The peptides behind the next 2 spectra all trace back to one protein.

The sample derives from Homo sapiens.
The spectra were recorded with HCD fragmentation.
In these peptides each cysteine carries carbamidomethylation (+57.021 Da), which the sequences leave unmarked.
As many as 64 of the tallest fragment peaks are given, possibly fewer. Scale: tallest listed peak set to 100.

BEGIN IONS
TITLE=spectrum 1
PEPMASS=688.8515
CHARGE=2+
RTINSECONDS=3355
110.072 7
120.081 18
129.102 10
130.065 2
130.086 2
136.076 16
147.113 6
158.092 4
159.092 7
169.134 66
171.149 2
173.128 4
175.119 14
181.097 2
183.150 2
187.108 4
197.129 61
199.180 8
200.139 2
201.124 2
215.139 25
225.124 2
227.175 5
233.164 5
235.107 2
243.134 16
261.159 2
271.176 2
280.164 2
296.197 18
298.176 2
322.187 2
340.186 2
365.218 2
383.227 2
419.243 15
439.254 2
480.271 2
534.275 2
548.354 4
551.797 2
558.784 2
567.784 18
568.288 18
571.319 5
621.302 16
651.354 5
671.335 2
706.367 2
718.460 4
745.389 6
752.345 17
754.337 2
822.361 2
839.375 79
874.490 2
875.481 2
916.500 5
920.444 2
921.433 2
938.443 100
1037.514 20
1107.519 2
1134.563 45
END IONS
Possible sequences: {"LEPVVSMSDMLR": "99%"}
Assignments: 158.092: y1-NH3, 169.134: PV-CO internal, 175.119: y1, 187.108: VS internal, 197.129: PV internal, 215.139: a2, 225.124: b2-H2O, 243.134: b2, 271.176: y2-NH3, 296.197: PVV internal, 340.186: b3, 383.227: PVVS internal, 419.243: y3, 439.254: b4, 534.275: y4, 558.784: y10-H2O++, 567.784: y10++, 568.288: y10++ M+1, 621.302: y5, 752.345: y6, 839.375: y7, 938.443: y8, 1037.514: y9, 1134.563: y10

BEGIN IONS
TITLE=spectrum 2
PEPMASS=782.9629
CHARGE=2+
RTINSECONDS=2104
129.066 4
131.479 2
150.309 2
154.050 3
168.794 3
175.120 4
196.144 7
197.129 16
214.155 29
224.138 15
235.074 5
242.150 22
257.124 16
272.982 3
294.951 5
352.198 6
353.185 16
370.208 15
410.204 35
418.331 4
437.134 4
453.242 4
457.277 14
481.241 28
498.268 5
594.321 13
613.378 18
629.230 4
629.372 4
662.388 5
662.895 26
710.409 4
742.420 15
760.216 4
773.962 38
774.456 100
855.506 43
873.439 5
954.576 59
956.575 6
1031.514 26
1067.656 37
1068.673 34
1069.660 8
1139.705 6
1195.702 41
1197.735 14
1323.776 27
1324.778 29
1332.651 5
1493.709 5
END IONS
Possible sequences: {"QLQGAIVIERPNVK": "99%"}
Assignments: 129.066: GA internal, 214.155: a2, 224.138: b2-H2O, 242.150: b2, 257.124: QGA internal, 352.198: b3-H2O, 353.185: b3-NH3, 370.208: b3, 410.204: b4-NH3, 457.277: y4, 481.241: b5-NH3, 498.268: b5, 594.321: b6-NH3, 613.378: y5, 662.388: y12++, 710.409: b7, 742.420: y6, 773.962: precursor-H2O++, 774.456: precursor-NH3++, 855.506: y7, 954.576: y8, 1067.656: y9, 1195.702: y11, 1323.776: y12, 1324.778: y12 M+1

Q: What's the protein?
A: Vacuolar protein sorting-associated protein 4B (VPS4B, O75351).

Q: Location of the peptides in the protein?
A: QLQGAIVIERPNVK (119-132), LEPVVSMSDMLR (405-416).

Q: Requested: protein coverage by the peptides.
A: 6% coverage, from 26 of 444 residues.